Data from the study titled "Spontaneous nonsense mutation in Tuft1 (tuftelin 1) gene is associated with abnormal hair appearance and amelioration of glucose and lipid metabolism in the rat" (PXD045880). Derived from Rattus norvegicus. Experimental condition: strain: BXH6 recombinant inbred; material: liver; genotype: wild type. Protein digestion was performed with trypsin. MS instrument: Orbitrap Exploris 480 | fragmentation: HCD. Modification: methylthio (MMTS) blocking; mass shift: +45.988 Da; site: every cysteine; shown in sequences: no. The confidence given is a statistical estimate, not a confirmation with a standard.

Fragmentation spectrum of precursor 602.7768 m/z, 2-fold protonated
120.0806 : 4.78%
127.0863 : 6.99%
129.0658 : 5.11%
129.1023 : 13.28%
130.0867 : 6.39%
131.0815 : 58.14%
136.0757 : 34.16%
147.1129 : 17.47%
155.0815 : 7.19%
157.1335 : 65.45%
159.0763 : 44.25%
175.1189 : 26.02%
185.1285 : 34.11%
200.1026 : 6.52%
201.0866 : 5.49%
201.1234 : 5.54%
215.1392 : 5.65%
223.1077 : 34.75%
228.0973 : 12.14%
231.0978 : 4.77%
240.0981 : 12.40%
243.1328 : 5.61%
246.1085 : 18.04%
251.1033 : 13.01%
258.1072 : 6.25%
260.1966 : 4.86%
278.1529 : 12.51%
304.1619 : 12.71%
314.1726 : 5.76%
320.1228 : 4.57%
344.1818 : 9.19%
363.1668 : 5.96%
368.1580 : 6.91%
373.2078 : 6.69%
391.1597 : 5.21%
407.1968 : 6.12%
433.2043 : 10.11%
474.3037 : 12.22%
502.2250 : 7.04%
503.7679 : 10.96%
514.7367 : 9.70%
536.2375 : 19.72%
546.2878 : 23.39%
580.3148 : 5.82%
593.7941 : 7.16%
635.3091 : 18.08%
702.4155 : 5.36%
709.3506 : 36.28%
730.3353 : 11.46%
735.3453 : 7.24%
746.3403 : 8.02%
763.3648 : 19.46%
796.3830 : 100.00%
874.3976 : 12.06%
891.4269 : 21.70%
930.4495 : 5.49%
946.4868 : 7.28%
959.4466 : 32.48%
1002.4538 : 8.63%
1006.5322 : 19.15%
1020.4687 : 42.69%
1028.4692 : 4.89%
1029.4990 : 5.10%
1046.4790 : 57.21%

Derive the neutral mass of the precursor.
Result 1203.539 Da; calc: (m/z − 1.00728) × 2.

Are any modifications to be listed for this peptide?
No, there is none to report.

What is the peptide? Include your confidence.
SASYSYLEER
Estimated probability: 99%

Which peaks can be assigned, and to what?
796.3830 -> y6, 131.0815 -> a2, 1046.4790 -> y8, 159.0763 -> b2, 709.3506 -> y5, 223.1077 -> internal SY-CO, 136.0757 -> Y immonium, 959.4466 -> y7, 175.1189 -> y1, 546.2878 -> y4, 246.1085 -> b3, 251.1033 -> internal SY, 304.1619 -> y2, 228.0973 -> b3-H2O, 433.2043 -> y3, 514.7367 -> y8-H2O^2, 215.1392 -> internal LE-CO, 243.1328 -> internal LE, 391.1597 -> b4-H2O, 1028.4692 -> y8-H2O
Another precursor seems to contribute: ALEQQVEEMK (2+, m/z 602.80): 147.1129 -> y1, 185.1285 -> b2, 278.1529 -> y2, 314.1726 -> b3, 407.1968 -> y3, 536.2375 -> y4, 635.3091 -> y5, 763.3648 -> y6, 891.4269 -> y7, 1020.4687 -> y8